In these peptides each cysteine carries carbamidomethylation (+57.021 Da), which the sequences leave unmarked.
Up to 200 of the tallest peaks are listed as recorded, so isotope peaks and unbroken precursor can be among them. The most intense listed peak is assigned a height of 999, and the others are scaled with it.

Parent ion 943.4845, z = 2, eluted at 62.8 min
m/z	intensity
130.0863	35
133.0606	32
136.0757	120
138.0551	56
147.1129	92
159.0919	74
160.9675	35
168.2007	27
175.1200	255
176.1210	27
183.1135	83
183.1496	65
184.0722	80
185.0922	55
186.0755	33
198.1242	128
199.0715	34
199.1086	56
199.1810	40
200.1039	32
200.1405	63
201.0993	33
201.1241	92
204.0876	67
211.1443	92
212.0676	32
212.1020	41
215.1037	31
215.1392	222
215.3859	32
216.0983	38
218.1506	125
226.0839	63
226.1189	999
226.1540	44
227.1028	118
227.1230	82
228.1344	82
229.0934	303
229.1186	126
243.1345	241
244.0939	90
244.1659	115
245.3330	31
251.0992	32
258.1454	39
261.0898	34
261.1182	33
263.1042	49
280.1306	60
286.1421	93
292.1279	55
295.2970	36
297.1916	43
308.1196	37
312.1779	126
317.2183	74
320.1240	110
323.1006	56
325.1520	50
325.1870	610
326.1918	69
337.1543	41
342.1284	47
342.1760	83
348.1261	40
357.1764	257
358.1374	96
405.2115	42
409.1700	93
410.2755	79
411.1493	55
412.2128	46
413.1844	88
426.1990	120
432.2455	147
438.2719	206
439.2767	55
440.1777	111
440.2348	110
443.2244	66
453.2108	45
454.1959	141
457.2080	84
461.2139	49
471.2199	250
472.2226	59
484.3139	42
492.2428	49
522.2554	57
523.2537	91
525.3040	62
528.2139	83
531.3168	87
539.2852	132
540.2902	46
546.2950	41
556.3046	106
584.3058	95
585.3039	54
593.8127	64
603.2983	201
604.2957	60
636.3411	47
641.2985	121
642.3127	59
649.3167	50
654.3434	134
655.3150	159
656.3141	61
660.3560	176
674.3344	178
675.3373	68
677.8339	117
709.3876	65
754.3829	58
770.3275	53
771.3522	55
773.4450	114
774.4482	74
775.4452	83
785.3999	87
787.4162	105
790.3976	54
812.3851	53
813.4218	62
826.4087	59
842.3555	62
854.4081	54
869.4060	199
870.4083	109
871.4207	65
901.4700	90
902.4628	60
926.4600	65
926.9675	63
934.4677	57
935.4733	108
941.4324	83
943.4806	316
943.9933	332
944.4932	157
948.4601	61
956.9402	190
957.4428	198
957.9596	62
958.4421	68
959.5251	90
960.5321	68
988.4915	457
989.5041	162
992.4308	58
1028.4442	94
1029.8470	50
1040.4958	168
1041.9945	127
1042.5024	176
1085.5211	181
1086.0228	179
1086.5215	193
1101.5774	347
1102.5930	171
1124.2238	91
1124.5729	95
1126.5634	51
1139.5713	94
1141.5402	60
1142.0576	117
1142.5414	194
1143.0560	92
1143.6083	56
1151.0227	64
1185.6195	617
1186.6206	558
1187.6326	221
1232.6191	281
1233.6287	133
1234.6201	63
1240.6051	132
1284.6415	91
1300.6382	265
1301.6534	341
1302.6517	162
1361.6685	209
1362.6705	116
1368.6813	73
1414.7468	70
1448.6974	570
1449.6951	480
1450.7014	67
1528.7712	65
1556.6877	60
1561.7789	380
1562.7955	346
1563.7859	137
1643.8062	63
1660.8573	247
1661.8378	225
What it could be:
* PQVLSEMISNLAYQHR - very strong
Modified residues: none; Molecular formula: C82H132N24O25S; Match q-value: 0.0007; Precursor neutral mass: 1884.954 Da; Order not shown by the fragments: P1-Q2
Peak labels: 226.12 b(2), 325.19 b(3), 1448.70 y(12), 1449.70 y(12) isotope, 988.49 y(8), 1561.78 y(13), 1101.58 y(9), 1562.80 y(13) isotope, 943.48 prec++, 1232.62 y(10), 175.12 y(1), 1660.86 y(14), 1361.67 y(11), 438.27 b(4), 603.30 y(4), 674.33 y(5), 1563.79 y(13) 2nd isotope, 654.34 b(6), 1233.63 y(10) isotope, 198.12 a(2), 312.18 y(2), 136.08 Y immonium, 1362.67 y(11) isotope, 440.23 y(3), 787.42 y(6), 901.47 y(7), 785.40 b(7), 227.12 b(2) isotope, 410.28 a(4), 326.19 b(3) isotope, 675.34 y(5) isotope, 1450.70 y(12) 2nd isotope, 1643.81 y(14)-NH3, 525.30 b(5), 934.47 prec-H2O++, 439.28 b(4) isotope, 636.34 b(6)-H2O, 297.19 a(3), 176.12 y(1) isotope

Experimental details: Digestion was done with trypsin. Fragmentation used: HCD.